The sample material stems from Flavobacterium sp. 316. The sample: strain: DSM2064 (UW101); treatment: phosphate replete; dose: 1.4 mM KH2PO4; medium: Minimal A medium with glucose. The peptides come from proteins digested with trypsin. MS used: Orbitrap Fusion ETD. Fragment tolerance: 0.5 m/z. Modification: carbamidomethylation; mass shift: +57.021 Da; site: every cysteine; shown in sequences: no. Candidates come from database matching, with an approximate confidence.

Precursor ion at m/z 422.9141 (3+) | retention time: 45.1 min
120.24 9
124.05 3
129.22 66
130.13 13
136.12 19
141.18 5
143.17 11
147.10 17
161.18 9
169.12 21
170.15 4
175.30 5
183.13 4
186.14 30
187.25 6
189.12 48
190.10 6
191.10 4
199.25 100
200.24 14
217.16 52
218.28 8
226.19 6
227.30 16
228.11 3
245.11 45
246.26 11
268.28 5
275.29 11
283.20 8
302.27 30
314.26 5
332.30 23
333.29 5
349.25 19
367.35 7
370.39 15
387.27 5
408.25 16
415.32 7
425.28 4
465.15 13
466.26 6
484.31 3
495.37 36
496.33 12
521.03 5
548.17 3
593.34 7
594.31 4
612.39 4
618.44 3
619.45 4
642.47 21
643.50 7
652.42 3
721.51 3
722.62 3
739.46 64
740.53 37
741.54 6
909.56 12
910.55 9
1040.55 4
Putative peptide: LIMGLPFYGKK, very high
Modified residues: none
Molecular formula: C62H99N13O13S
Calculated mass: 1265.7206 Da
Precursor error: -0.1 ppm
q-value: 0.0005
Order not shown by the fragments: none
Ions assigned:
120.24 9 immonium F
124.05 3 ?
129.22 66 y1-H2O
130.13 13 ?
136.12 19 immonium Y
141.18 5 ?
143.17 11 ?
147.10 17 y1
161.18 9 ?
169.12 21 ?
170.15 4 ?
175.30 5 ?
183.13 4 ?
186.14 30 ?
187.25 6 ?
189.12 48 ?
190.10 6 ?
191.10 4 ?
199.25 100 a2
200.24 14 ?
217.16 52 ?
218.28 8 ?
226.19 6 ?
227.30 16 b2
228.11 3 ?
245.11 45 ?
246.26 11 ?
268.28 5 ?
275.29 11 y2
283.20 8 ?
302.27 30 ?
314.26 5 y3-H2O
332.30 23 y3
333.29 5 ?
349.25 19 ?
367.35 7 ?
370.39 15 y6 2+
387.27 5 ?
408.25 16 ?
415.32 7 b4
425.28 4 ?
465.15 13 ?
466.26 6 ?
484.31 3 ?
495.37 36 y4
496.33 12 y4 M+1
521.03 5 y9 2+
548.17 3 ?
593.34 7 ?
594.31 4 ?
612.39 4 ?
618.44 3 ?
619.45 4 ?
642.47 21 y5
643.50 7 y5 M+1
652.42 3 ?
721.51 3 ?
722.62 3 ?
739.46 64 y6
740.53 37 y6 M+1
741.54 6 ?
909.56 12 y8
910.55 9 y8 M+1
1040.55 4 y9